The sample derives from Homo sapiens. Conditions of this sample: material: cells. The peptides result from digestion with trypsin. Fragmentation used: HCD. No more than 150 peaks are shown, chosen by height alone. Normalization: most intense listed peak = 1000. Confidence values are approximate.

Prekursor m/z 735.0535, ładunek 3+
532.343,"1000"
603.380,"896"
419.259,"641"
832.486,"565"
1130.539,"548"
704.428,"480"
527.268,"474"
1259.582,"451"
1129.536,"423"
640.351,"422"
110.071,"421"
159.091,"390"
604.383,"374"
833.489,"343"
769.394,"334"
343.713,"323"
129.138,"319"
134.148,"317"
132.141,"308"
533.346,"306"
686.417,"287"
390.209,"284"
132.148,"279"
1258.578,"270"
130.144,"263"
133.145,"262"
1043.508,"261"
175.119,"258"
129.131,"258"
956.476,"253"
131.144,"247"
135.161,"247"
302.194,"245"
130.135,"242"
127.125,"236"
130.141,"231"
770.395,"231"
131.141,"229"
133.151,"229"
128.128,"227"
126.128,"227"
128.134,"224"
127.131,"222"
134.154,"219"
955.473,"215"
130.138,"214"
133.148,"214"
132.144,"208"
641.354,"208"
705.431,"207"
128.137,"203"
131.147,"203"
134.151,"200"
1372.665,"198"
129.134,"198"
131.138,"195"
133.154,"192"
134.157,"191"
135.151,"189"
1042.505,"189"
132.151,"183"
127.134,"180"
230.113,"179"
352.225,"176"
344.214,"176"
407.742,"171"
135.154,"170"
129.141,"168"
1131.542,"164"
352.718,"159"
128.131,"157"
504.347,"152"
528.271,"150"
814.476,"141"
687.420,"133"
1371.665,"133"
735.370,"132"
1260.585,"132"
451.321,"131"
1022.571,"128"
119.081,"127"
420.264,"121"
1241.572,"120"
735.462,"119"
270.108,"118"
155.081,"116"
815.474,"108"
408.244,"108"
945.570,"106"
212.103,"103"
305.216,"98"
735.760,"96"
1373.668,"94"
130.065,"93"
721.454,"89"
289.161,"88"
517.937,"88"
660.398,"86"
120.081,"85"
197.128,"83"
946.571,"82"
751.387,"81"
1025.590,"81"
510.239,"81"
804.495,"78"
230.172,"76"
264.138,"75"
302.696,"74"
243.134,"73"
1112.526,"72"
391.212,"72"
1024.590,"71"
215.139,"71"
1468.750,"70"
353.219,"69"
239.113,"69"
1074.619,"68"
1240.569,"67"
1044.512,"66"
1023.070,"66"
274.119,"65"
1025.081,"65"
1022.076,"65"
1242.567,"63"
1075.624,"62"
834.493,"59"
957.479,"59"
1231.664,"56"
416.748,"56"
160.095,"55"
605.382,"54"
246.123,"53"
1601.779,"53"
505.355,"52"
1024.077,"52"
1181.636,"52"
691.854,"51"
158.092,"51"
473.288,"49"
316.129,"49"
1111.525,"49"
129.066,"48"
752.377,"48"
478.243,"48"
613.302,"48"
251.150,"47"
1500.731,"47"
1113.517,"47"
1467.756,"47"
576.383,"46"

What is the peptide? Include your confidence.
[+304.2071]-NIATQLESSWELHTNR (confident, 99%)

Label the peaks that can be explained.
* 175.12 = y(1)
* 289.16 = y(2)
* 390.21 = y(3)
* 527.27 = y(4)
* 264.14 = y(4)²⁺
* 640.35 = y(5)
* 769.39 = y(6)
* 955.47 = y(7)
* 478.24 = y(7)²⁺
* 1042.51 = y(8)
* 1129.54 = y(9)
* 1258.58 = y(10)
* 1371.67 = y(11)
* 419.26 = b(1)
* 532.34 = b(2)
* 603.38 = b(3)
* 704.43 = b(4)
* 832.49 = b(5)
* 945.57 = b(6)
* 1074.62 = b(7)
* 158.09 = y(1)-NH3
* 510.24 = y(4)-NH3
* 751.39 = y(6)-H2O
* 1111.53 = y(9)-H2O
* 1240.57 = y(10)-H2O
* 686.42 = b(4)-H2O
* 814.48 = b(5)-H2O
* 504.35 = a(2)
* 804.50 = a(5)
* 212.10 = int TQ-H2O
* 215.14 = int LE-CO
* 230.11 = int TQ
* 239.11 = int HT
* 243.13 = int LE
* 246.12 = int SW-CO
* 251.15 = int LH
* 274.12 = int SW
* 316.13 = int WE
* 110.07 = imm(H)
* 159.09 = imm(W)
* 305.22 = intact tag
* 126.13 = tag reporter
* 127.13 = tag reporter
* 127.13 = tag reporter
* 127.13 = tag reporter
* 128.13 = tag reporter
* 128.13 = tag reporter
* 128.13 = tag reporter
* 128.14 = tag reporter
* 129.13 = tag reporter
* 129.13 = tag reporter
* 129.14 = tag reporter
* 129.14 = tag reporter
* 130.14 = tag reporter
* 130.14 = tag reporter
* 130.14 = tag reporter
* 130.14 = tag reporter
* 131.14 = tag reporter
* 131.14 = tag reporter
* 131.14 = tag reporter
* 131.15 = tag reporter
* 132.14 = tag reporter
* 132.14 = tag reporter
* 132.15 = tag reporter
* 132.15 = tag reporter
* 133.15 = tag reporter
* 133.15 = tag reporter
* 133.15 = tag reporter
* 133.15 = tag reporter
* 134.15 = tag reporter
* 134.15 = tag reporter
* 134.15 = tag reporter
* 134.16 = tag reporter
* 135.15 = tag reporter
* 135.15 = tag reporter
* 135.16 = tag reporter
* 160.10 = imm(W) isotope
* 391.21 = y(3) isotope
* 420.26 = b(1) isotope
* 505.36 = a(2) isotope
* 528.27 = y(4) isotope
* 533.35 = b(2) isotope
* 604.38 = b(3) isotope
* 605.38 = b(3) 2nd isotope
* 641.35 = y(5) isotope
* 687.42 = b(4)-H2O isotope
* 705.43 = b(4) isotope
* 770.40 = y(6) isotope
* 815.47 = b(5)-H2O isotope
* 833.49 = b(5) isotope
* 834.49 = b(5) 2nd isotope
* 946.57 = b(6) isotope
* 956.48 = y(7) isotope
* 957.48 = y(7) 2nd isotope
* 1075.62 = b(7) isotope
* 1130.54 = y(9) isotope
* 1131.54 = y(9) 2nd isotope
* 1372.67 = y(11) isotope
* 1373.67 = y(11) 2nd isotope

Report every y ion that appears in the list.
y1, y2, y3, y4, y5, y6, y7, y8, y9, y10 and y11.

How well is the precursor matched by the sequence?
Taking 735.0524 as the calculated m/z, the error equals +1.5 ppm.

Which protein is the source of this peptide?
E3 ubiquitin-protein ligase HECTD1 (HECTD1, Q9ULT8), residues 861 to 876.

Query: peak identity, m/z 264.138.
The ion y(4)²⁺ gives the peak at m/z 264.138; it corresponds to the last 4 residues (HTNR), charge 2+.